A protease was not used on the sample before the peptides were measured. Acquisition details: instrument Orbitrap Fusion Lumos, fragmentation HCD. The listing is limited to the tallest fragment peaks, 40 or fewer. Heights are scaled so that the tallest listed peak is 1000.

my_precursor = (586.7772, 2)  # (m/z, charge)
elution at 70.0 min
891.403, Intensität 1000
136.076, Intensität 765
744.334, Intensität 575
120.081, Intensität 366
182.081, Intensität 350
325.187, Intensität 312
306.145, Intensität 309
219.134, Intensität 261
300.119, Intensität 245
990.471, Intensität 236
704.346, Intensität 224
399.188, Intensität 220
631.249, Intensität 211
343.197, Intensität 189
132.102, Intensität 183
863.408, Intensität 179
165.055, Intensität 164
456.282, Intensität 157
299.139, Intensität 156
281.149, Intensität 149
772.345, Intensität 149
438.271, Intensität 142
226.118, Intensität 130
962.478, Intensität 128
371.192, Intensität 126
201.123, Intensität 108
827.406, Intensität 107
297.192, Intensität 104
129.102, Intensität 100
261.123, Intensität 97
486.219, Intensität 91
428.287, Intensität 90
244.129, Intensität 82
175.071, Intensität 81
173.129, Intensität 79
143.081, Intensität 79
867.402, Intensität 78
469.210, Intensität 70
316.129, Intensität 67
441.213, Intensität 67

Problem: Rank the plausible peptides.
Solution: AAYYPSDVSSL
Est. probability: 0.99

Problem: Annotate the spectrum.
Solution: 132.102 y1; 136.076 immonium Y; 143.081 b2; 201.123 y2-H2O; 219.134 y2; 300.119 int(PSD); 306.145 b3; 399.188 int(PSDV); 441.213 a4; 469.210 b4; 486.219 int(PSDVS); 704.346 y7

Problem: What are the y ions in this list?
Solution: y1, y2 and y7.

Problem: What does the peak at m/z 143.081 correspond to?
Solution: m/z 143.081: b2, the first 2 residues (AA), charge 1+.

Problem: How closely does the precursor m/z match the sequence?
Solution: The error is +0.1 ppm relative to the theoretical m/z of 586.7771.